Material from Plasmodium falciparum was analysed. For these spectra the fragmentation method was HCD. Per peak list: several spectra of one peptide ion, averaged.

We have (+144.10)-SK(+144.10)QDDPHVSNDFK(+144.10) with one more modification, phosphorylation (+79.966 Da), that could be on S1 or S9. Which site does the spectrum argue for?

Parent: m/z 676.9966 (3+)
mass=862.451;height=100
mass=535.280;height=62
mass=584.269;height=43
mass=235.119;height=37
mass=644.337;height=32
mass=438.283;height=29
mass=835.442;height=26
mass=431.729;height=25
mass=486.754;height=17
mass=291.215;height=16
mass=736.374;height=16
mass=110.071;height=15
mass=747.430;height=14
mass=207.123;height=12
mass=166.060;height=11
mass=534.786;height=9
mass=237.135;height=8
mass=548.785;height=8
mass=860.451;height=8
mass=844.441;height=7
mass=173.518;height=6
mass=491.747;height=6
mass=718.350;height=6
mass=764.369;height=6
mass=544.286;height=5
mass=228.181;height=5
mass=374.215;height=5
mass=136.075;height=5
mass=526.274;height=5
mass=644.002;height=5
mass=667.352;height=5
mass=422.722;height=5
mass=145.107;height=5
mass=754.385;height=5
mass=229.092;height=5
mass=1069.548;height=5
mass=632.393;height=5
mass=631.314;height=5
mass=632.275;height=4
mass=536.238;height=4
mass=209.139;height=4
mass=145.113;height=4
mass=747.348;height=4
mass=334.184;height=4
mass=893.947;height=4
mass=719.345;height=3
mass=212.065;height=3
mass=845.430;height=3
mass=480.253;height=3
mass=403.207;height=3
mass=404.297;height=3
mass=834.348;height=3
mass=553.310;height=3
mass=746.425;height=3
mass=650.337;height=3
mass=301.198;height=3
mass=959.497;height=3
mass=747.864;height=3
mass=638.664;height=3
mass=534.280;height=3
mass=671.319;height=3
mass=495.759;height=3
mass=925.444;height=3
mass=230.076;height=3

What is seen for b5²⁺ at 431.729, y8²⁺ at 584.269 and b5 at 862.451 fits S9 and does not fit S1. The site is S9: (+144.10)-SK(+144.10)QDDPHVS(+79.97)NDFK(+144.10).

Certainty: 99%
Marked peaks: {"110.071": "Imm-H", "145.107": "intact tag", "207.123": "int(PH-CO)", "209.139": "int(HV-CO)", "230.076": "int(ND)", "235.119": "int(PH)", "237.135": "int(HV)", "291.215": "y1", "334.184": "int(PHV)", "374.215": "b4²⁺", "422.722": "b5-H2O²⁺", "431.729": "b5²⁺", "438.283": "y2", "480.253": "b6²⁺", "486.754": "y7-H3PO4²⁺", "548.785": "b7²⁺", "553.310": "y3", "584.269": "y8²⁺", "631.314": "int(K(+144.10)QDD)", "632.393": "b3", "644.337": "precursor-H3PO4³⁺", "667.352": "y4", "671.319": "precursor-NH3³⁺", "736.374": "y5-H3PO4", "747.430": "b4", "834.348": "y5", "835.442": "y6-H3PO4", "844.441": "b5-H2O", "845.430": "b5-NH3", "862.451": "b5", "959.497": "b6", "1069.548": "y8-H3PO4"}